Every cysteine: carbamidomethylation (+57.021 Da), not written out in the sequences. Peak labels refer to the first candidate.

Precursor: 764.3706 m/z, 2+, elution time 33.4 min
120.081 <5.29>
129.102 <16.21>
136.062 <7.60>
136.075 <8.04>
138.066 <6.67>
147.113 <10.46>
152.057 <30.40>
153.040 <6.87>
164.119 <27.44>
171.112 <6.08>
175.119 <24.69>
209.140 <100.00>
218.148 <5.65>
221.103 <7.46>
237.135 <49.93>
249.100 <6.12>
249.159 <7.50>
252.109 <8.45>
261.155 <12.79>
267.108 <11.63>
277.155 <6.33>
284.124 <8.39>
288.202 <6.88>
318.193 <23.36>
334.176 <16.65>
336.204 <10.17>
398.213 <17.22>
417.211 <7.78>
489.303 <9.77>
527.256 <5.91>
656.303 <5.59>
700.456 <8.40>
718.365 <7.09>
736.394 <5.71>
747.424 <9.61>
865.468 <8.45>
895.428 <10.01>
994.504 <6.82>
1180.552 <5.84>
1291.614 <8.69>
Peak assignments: 147.113 y_1 +K; 261.155 y_2 +N; 398.213 y_3 +H; 527.256 y_4 +E; 656.303 y_5 +E; 1291.614 y_10; 237.135 b_2 +HV; 336.204 b_3 +V; 129.102 y_1-H2O; 318.193 b_3-H2O; 209.140 a_2; 249.100 internal EH-H2O; 252.109 internal HN; 267.108 internal EH; 120.081 imm F
Best match: HVVNFFQEEHNK
Match confidence: 99%
Close rivals: none
Mods: none | Error: +0.0 ppm | Matched intensity: 53% | Cleavages seen: 7 of 11 | Protein: DNA ligase (ligA, B4EZR2) | Protein's organism: Proteus mirabilis | Precursor neutral mass: 1526.727 Da

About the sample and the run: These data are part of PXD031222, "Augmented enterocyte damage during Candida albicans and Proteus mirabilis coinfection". Organisms in this study: Candida albicans and Proteus mirabilis HI4320. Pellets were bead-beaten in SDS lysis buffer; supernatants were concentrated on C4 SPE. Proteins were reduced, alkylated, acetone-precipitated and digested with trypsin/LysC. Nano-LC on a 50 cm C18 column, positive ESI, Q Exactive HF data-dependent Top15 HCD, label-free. Recorded for this sample: strain: HI4320; medium: KBM cell culture medium; treatment: none (unconditioned medium); time: 5 h. The proteins had been digested by trypsin. Data were collected on Q Exactive HF.